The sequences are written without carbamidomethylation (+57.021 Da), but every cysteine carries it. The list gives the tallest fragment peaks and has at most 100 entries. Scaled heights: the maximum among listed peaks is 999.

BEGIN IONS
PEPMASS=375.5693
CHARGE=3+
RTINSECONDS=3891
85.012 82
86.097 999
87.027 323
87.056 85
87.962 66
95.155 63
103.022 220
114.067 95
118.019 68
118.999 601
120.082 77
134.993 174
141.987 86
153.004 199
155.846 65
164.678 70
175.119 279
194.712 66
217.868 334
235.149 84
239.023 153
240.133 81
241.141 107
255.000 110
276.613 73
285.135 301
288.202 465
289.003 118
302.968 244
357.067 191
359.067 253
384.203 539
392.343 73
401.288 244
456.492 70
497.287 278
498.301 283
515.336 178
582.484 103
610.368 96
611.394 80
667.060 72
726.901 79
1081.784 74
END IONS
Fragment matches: 175.119 is y1 +R, 288.202 is y2 +L, 401.288 is y3 +I, 515.336 is y4 +N, 285.135 is b2 +FH, 384.203 is b3 +V, 497.287 is b4 +L, 610.368 is b5 +L, 498.301 is y4-NH3, 611.394 is y5-NH3, 86.097 is imm(L/I), 87.056 is imm(N), 120.082 is imm(F)
Proposed peptide: FHVLLNILR, 99%
Modified residues: none
Elemental formula: C54H89N15O11
Precursor mass error: -0.5 ppm
Intensity explained: 47%
Cleavages seen: 7 of 8
Protein match: SKA complex subunit 1 (SKA1, Q96BD8)
Species: Homo sapiens
Precursor neutral mass: 1123.686 Da
Residues the ladder does not order: F1-H2

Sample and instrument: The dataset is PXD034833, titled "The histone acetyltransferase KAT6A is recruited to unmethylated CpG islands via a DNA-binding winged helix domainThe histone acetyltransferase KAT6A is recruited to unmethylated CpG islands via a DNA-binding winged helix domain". Source organism: Homo sapiens. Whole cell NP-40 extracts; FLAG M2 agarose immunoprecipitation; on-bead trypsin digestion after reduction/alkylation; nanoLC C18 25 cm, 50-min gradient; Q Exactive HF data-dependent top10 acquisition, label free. The enzyme used for digestion was trypsin. Mass spectrometer Q Exactive HF, fragmentation HCD.